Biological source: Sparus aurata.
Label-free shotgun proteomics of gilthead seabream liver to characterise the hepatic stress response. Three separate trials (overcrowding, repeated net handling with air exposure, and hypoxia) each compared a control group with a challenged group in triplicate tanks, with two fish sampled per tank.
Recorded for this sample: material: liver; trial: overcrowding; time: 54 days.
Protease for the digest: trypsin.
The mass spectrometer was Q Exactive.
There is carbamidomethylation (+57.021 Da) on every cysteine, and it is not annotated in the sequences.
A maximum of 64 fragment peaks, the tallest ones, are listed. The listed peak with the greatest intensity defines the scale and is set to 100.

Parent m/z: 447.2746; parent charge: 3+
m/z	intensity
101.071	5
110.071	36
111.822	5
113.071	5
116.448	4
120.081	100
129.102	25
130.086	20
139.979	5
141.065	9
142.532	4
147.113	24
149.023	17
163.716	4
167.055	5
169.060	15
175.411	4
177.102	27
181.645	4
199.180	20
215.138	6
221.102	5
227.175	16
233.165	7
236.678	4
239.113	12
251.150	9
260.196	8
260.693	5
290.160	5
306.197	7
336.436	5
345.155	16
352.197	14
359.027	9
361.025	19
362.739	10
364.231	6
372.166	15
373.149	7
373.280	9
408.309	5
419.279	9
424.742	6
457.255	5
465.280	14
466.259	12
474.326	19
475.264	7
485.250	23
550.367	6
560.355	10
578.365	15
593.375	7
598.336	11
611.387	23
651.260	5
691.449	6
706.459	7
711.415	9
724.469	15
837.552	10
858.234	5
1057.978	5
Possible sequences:
#1 QGGFILLHTLLK - near certain
Monoisotopic mass: 1338.8024 Da | Cleavages seen: 7 of 11 | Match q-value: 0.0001
Peak assignments:
| m/z | ion |
|---|---|
| 147.113 | y1 |
| 260.196 | y2 |
| 373.280 | y3 |
| 474.326 | y4 |
| 611.387 | y5 |
| 306.197 | y5 2+ |
| 724.469 | y6 |
| 362.739 | y6 2+ |
| 837.552 | y7 |
| 419.279 | y7 2+ |
| 129.102 | y1-H2O |
| 130.086 | y1-NH3 |
| 593.375 | y5-H2O |
| 706.459 | y6-H2O |
| 169.060 | b2-NH3 |
| 372.166 | b4-H2O |
| 373.149 | b4-NH3 |
| 485.250 | b5-H2O |
| 598.336 | b6-H2O |
| 711.415 | b7-H2O |
| 424.742 | b8-H2O 2+ |
| 475.264 | b9-H2O 2+ |
| 101.071 | a1 |
| 199.180 | int IL-CO |
| 215.138 | int TL |
| 221.102 | int HT-H2O |
| 227.175 | int IL |
| 239.113 | int HT |
| 251.150 | int LH |
| 352.197 | int LHT |
| 364.231 | int LLH |
| 465.280 | int LLHT |
| 110.071 | imm(H) |
| 120.081 | imm(F) |